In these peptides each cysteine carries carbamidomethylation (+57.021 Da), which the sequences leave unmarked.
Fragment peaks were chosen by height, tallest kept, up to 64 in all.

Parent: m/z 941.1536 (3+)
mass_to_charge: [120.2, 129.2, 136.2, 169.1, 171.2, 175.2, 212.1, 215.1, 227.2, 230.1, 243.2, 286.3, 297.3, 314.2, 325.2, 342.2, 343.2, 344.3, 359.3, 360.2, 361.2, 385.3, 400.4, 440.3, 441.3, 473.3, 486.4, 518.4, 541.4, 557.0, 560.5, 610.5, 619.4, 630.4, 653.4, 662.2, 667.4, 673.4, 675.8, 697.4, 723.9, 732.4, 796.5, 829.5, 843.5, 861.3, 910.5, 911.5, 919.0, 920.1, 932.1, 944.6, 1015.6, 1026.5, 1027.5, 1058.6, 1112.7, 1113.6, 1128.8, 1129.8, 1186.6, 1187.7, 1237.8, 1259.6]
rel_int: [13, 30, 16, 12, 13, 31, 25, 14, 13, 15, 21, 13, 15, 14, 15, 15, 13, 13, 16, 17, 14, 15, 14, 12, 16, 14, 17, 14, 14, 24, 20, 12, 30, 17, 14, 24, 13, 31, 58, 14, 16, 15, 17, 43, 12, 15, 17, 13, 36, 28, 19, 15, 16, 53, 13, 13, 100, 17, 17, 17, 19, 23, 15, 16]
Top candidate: DDVRPLNTDPNILVM(ox)PADGVISQLGR - 98%
Mods: oxidation on M15
Molecular formula: C120H201N35O41S
Theoretical neutral mass: 2820.4440 Da
Explained intensity: 42%
Cleavages seen: 14 of 25
Observed mass: 2820.439 Da
Order not shown by the fragments: D1-R4, P5-D9, P10-N11, G19-V20, Q23-G25
Assignments: 175.2 = y1; 215.1 = y2-NH3; 473.3 = y4; 486.4 = b4; 557.0 = y11²⁺; 560.5 = y5; 619.4 = b11²⁺; 630.4 = y12²⁺; 673.4 = y6; 675.8 = b12²⁺; 732.4 = b13²⁺; 829.5 = y8; 944.6 = y9; 1015.6 = y10; 1026.5 = b9; 1027.5 = b9+i; 1112.7 = y11; 1113.6 = y11+i; 1259.6 = y12

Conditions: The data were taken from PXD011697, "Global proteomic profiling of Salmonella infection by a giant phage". The material is from Salmonella phage SPN3US. Conditions of this sample: material: cells; medium: M9CA medium with glucose. Peptides were produced with trypsin as the protease. Instrument | Orbitrap Fusion Lumos. MS2 resolution: low (0.5 m/z tolerance).